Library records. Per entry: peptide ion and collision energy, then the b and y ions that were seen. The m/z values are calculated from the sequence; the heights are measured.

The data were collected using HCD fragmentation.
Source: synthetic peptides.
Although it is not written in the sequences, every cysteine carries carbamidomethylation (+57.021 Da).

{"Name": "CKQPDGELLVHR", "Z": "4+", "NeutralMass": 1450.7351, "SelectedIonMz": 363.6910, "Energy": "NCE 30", "m_z": [156.5926, 175.1190, 206.1268, 262.6688, 289.1329, 312.1779, 315.1392, 319.2108, 345.8576, 408.1713, 411.2463, 412.2429, 417.1915, 469.7563, 524.3303, 637.4144, 815.3352, 823.4785, 938.5054], "int": [8.6, 55.8, 9.8, 11.3, 23.7, 65.6, 7.0, 11.3, 2.6, 3.0, 100.0, 24.7, 35.0, 2.2, 62.5, 24.5, 7.5, 2.9, 3.6], "assignment": ["y2 2+", "y1", "y3 2+", "y4 2+", "b2", "y2", "b5 2+", "y5 2+", "y9 3+", "b7 2+", "y3", "y7 2+", "b3", "y8 2+", "y4", "y5", "b7", "y7", "y8"]}

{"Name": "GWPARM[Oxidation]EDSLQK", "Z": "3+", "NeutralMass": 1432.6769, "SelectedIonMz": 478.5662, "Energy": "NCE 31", "m_z": [147.1128, 244.1080, 275.1714, 475.2875, 511.7504, 547.2690, 590.3144, 595.7953], "int": [19.0, 45.5, 8.6, 12.1, 1.3, 11.0, 1.5, 100.0], "assignment": ["y1", "b2", "y2", "y4", "y8 2+", "y9 2+", "y5", "y10 2+"]}

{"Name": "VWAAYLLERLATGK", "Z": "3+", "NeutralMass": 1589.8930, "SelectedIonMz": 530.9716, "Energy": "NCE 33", "m_z": [147.1128, 204.1343, 286.1550, 305.1819, 357.1921, 376.2191, 444.2691, 500.8111, 582.3428, 617.8613, 645.4042, 653.3799, 746.4196, 774.4468, 887.5309, 1000.6149, 1163.6783, 1234.7155], "int": [6.6, 8.0, 20.4, 10.2, 4.7, 3.2, 2.6, 6.8, 20.1, 25.7, 6.5, 100.0, 27.1, 9.9, 18.0, 10.6, 4.4, 4.3], "assignment": ["y1", "y2", "b2", "y3", "b3", "y4", "y8 2+", "y9 2+", "y10 2+", "y11 2+", "y6", "y12 2+", "y13 2+", "y7", "y8", "y9", "y10", "y11"]}

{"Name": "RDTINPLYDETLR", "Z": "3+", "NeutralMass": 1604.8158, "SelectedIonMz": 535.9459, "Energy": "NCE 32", "m_z": [175.1190, 243.6372, 272.1353, 288.2030, 300.6586, 349.1850, 373.1830, 389.2507, 398.6954, 486.2671, 487.2587, 503.7638, 518.2933, 600.3100, 633.3203, 697.3628, 796.3835, 810.4468, 909.4677, 973.5101, 1006.5204], "int": [6.2, 1.3, 0.8, 1.4, 5.9, 5.6, 6.3, 5.3, 0.5, 9.4, 1.5, 2.7, 16.0, 100.0, 22.9, 0.5, 66.5, 8.4, 6.0, 0.7, 4.2], "assignment": ["y1", "b4 2+", "b2", "y2", "b5 2+", "b6 2+", "b3", "y3", "y6 2+", "b4", "b8 2+", "y8 2+", "y4", "b5", "y5", "b6", "y6", "b7", "y7", "b8", "y8"]}

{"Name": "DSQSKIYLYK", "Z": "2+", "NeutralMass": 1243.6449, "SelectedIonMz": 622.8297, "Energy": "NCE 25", "m_z": [147.1128, 203.0663, 310.1761, 331.1248, 411.7032, 418.1569, 423.2602, 457.7709, 468.2453, 521.8002, 546.2518, 565.3162, 586.3235, 659.3359, 699.4076, 822.3992, 827.5026, 914.5346, 935.4833, 1042.5931, 1098.5466], "int": [37.4, 8.2, 47.5, 8.1, 1.0, 11.9, 13.6, 1.6, 2.6, 23.0, 5.2, 100.0, 21.6, 18.8, 26.7, 19.1, 15.2, 47.5, 36.2, 6.8, 24.6], "assignment": ["y1", "b2", "y2", "b3", "b7 2+", "b4", "y3", "y7 2+", "b8 2+", "y8 2+", "b5", "y9 2+", "y4", "b6", "y5", "b7", "y6", "y7", "b8", "y8", "b9"]}

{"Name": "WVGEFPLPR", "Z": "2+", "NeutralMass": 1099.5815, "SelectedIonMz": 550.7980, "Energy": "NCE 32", "m_z": [175.1190, 241.6579, 272.1717, 286.1550, 315.1921, 343.1765, 385.2558, 472.2191, 482.3085, 619.2875, 629.3770, 758.4196, 815.4410, 914.5094], "int": [1.5, 1.4, 5.2, 10.7, 0.7, 2.3, 0.9, 1.1, 25.2, 0.6, 25.6, 7.1, 100.0, 18.8], "assignment": ["y1", "y4 2+", "y2", "b2", "y5 2+", "b3", "y3", "b4", "y4", "b5", "y5", "y6", "y7", "y8"]}

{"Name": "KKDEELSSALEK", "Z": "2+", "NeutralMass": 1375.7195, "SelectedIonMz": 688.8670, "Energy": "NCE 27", "m_z": [147.1128, 257.1972, 276.1554, 372.2242, 389.2395, 460.2766, 494.7509, 501.2667, 547.3086, 551.2930, 615.8143, 624.8195, 630.3093, 634.3406, 743.3934, 747.4247, 830.4254, 876.4673, 917.4575, 988.4946, 1005.5099, 1101.5786, 1120.5369, 1230.6212, 1248.6318], "int": [29.0, 31.6, 27.8, 17.0, 12.0, 4.5, 5.9, 9.0, 9.5, 5.2, 22.9, 100.0, 12.9, 20.6, 14.3, 21.5, 9.1, 15.7, 4.7, 18.5, 26.9, 29.3, 91.1, 33.2, 30.6], "assignment": ["y1", "b2", "y2", "b3", "y3", "y4", "b9 2+", "b4", "y5", "b10 2+", "b11 2+", "y11 2+", "b5", "y6", "b6", "y7", "b7", "y8", "b8", "b9", "y9", "b10", "y10", "b11", "y11"]}

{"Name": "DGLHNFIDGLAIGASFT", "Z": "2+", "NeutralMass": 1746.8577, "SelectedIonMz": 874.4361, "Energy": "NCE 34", "m_z": [120.0655, 267.1339, 286.1397, 423.1987, 485.2249, 537.2416, 541.7669, 577.2855, 595.3086, 662.3383, 684.3100, 797.3940, 912.4210, 969.4424, 1082.5265, 1153.5636, 1266.6477], "int": [9.2, 37.7, 15.6, 37.3, 14.5, 47.6, 12.5, 21.7, 6.8, 7.8, 69.3, 69.3, 17.8, 51.9, 51.5, 100.0, 18.1], "assignment": ["y1", "y2", "b3", "b4", "b9 2+", "b5", "b10 2+", "b11 2+", "y6", "b13 2+", "b6", "b7", "b8", "b9", "b10", "b11", "b12"]}